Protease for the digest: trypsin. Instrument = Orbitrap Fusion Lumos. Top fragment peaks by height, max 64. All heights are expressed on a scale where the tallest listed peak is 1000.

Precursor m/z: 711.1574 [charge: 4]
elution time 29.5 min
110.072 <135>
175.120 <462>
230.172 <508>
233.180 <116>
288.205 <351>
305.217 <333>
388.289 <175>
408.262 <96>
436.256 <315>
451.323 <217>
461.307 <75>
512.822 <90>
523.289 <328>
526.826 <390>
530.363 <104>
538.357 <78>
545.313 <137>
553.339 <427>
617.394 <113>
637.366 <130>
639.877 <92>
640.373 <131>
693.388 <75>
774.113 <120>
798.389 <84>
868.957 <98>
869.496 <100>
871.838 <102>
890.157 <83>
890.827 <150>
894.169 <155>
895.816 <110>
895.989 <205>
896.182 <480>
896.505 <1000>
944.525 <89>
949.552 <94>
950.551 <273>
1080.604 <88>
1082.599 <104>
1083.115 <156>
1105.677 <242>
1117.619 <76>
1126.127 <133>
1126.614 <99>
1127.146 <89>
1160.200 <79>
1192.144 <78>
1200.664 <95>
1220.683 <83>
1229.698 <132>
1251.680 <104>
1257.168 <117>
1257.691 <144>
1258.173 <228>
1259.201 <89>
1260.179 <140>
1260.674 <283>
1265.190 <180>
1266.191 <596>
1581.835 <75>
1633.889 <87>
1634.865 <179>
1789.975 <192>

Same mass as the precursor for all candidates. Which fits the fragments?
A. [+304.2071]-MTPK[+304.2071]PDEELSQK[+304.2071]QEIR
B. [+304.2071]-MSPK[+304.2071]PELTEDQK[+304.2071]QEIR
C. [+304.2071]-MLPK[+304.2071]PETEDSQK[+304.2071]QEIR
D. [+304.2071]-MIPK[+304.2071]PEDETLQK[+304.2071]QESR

B = [+304.2071]-MSPK[+304.2071]PELTEDQK[+304.2071]QEIR. A count of matched b and y ions gives 8 for A, 11 for B, 7 for C and 2 for D.

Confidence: almost certain
Fragment ions: 175.120 is y1 | 288.205 is y2 | 305.217 is tag ion | 408.262 is a1 | 436.256 is b1 | 523.289 is b2 | 526.826 is b4^2 | 545.313 is y4 | 553.339 is y6^2 | 617.394 is int(SPK[+304.2071]) | 639.877 is b6^2 | 640.373 is b6^2+i | 1105.677 is y6 | 1220.683 is y7 | 1789.975 is y12